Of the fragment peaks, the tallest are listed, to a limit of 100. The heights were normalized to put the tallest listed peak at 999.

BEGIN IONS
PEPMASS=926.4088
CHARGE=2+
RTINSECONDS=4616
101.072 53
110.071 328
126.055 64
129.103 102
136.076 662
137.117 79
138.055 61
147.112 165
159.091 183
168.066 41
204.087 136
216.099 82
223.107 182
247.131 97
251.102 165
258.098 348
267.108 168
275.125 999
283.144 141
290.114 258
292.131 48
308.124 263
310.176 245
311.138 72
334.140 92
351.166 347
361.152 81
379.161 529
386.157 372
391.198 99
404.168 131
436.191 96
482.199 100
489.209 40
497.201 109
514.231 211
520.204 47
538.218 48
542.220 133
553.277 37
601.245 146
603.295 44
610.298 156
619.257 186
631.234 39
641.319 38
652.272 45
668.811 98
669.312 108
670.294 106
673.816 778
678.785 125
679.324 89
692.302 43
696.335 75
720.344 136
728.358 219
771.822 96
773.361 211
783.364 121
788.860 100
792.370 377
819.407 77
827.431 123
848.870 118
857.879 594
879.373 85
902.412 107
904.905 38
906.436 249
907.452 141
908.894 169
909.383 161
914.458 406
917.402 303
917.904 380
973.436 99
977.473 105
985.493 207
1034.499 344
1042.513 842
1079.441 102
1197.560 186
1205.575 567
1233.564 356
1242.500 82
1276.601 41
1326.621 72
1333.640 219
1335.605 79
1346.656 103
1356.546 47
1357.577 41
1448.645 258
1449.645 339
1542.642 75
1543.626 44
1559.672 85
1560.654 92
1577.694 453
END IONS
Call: HHEGGTPYAEYGGWYK
Conf.: 99%
Mods: none; Elemental formula: C86H110N22O25; Calculated monoisotopic mass: 1850.8012 Da; Precursor mass error: +1.0 ppm; Share of listed intensity explained: 43%; Bond coverage: 12 of 15; Measured neutral mass: 1850.803 Da
What each peak is: 110.071 is immonium H, 129.103 is y1-H2O, 136.076 is immonium Y, 147.112 is y1, 159.091 is immonium W, 216.099 is int(GGT), 247.131 is a2, 275.125 is b2, 310.176 is y2, 386.157 is b3-H2O, 404.168 is b3, 553.277 is y4, 601.245 is b6-H2O, 610.298 is y5, 619.257 is b6, 678.785 is b13++, 771.822 is b14++, 773.361 is y6, 848.870 is y15-H2O++, 857.879 is y15++, 879.373 is b8, 902.412 is y7, 917.402 is parent-H2O++, 917.904 is parent-NH3++, 973.436 is y8, 1079.441 is b10, 1233.564 is y10, 1242.500 is b11, 1356.546 is b13, 1448.645 is y13, 1449.645 is y13 isotope, 1542.642 is b14, 1559.672 is y14-H2O, 1560.654 is y14-NH3, 1577.694 is y14

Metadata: The sample analysed here came from Homo sapiens. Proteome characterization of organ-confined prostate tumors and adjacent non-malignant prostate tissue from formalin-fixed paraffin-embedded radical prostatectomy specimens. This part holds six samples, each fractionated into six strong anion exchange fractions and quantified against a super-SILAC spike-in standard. Recorded for this sample: material: prostate tissue, FFPE radical prostatectomy; extract: whole cell protein extract, FASP digest; method: super-SILAC spike-in, SAX fractionation, Q Exactive. Proteins were subjected to digestion with trypsin. Fragmented using HCD.